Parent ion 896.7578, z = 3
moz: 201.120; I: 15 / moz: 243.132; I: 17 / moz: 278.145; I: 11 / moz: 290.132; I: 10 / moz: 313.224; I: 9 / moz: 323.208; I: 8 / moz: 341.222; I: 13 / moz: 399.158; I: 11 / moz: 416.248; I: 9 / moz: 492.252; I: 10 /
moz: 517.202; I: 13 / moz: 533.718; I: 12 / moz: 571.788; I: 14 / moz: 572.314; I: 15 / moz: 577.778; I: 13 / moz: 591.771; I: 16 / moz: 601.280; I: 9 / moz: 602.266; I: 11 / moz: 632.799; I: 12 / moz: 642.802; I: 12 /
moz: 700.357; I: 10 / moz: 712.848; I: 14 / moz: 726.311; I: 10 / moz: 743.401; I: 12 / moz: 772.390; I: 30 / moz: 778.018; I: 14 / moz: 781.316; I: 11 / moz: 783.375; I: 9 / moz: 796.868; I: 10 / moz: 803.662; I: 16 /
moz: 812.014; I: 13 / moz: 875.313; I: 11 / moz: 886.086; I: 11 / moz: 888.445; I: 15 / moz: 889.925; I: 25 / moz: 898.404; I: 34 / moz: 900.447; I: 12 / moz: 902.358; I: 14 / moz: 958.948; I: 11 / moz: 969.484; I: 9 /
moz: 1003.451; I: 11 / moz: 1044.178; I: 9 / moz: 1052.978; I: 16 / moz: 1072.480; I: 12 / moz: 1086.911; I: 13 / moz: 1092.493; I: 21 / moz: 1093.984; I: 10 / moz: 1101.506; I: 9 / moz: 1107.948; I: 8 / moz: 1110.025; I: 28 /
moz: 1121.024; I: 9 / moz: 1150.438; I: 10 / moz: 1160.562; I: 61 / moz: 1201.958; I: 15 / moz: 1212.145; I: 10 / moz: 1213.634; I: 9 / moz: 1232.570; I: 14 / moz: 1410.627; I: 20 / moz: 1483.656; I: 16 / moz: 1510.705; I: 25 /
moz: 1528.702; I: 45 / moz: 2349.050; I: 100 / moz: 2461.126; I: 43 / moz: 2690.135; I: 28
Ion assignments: nothing assigned
Best hit: unassigned

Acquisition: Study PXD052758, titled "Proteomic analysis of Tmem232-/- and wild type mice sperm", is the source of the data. The specimen is from Mus musculus. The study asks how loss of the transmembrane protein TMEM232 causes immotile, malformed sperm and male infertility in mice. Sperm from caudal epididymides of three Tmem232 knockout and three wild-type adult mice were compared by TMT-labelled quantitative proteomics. Conditions of this sample: material: sperm from caudal epididymis; time: 8 weeks old; multiplexed genotypes: Tmem232 knockout and wild type. Protein cleavage by trypsin. The mass spectrometer used for acquisition was timsTOF Pro. Fragment m/z values are singly charged equivalents where a charge could be assigned, and as recorded otherwise.